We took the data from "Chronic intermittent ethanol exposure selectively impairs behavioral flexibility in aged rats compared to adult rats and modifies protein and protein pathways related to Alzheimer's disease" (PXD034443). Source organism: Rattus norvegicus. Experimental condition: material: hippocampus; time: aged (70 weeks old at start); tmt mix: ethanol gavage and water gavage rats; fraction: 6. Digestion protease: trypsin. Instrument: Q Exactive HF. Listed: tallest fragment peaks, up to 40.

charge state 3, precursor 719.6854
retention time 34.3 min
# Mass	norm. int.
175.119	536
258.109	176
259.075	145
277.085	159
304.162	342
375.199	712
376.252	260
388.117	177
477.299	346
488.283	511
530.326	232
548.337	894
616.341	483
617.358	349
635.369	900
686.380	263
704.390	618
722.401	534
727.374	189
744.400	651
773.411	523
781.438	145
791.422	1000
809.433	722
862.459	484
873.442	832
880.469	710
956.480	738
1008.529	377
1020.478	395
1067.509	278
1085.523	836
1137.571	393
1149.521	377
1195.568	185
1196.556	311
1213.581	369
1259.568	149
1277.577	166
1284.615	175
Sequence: (+304.21)-ATASSSAQEM(+15.99)EQQLAER, very high, 99%
Mods: a TMTpro tag on the N-terminus and oxidation on M10 | Elemental formula: C80[13C]7H146N24[15N]2O35S | Precursor error: +0.2 ppm | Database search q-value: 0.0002 | Taxon: Rattus norvegicus | Observed mass: 2156.034 Da | Order not fixed by the main ion series: none
Fragment annotation:
175.119	y1
258.109	internal-QE
259.075	internal-EM(+15.99)-18
277.085	internal-EM(+15.99)
304.162	y2
375.199	y3
376.252	b1
477.299	b2
488.283	y4
530.326	b3-18
548.337	b3
616.341	y5
617.358	b4-18
635.369	b4
704.390	b5-18
722.401	b5
727.374	y6-17
744.400	y6
781.438	a6
791.422	b6-18
809.433	b6
862.459	b7-18
873.442	y7
880.469	b7
956.480	y8-64
1008.529	b8
1020.478	y8
1085.523	y9-64
1137.571	b9
1149.521	y9
1213.581	y10-64
1259.568	y10-18
1277.577	y10
1284.615	b10